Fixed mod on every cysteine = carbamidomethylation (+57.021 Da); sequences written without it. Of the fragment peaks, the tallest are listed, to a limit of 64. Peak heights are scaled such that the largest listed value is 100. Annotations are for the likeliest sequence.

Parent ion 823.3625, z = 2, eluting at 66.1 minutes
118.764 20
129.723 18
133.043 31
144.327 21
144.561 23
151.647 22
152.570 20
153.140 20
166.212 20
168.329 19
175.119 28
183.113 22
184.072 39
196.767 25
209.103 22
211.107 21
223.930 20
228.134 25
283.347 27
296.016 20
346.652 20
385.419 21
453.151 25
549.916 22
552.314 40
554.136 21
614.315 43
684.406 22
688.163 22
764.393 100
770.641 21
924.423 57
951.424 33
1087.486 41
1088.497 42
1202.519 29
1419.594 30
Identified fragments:
175.119 y1 +R
552.314 y4 +YTI
764.393 y6 +PD
924.423 y7 +C
1087.486 y8 +Y
1202.519 y9 +D
228.134 b2 +LN
211.107 b2-NH3
133.043 C(cam) immonium
1088.497 y8 iso1
Peptide: LNSEDYCPDYTIR - 99%
Calculated mass: 1644.7090 Da; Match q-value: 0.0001; Measured neutral mass: 1644.710 Da

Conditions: Sample source (organism): Dicentrarchus labrax. Sample details: material: liver; time: 85 days of feeding. The peptides result from digestion with trypsin. The instrument in this experiment was Q Exactive.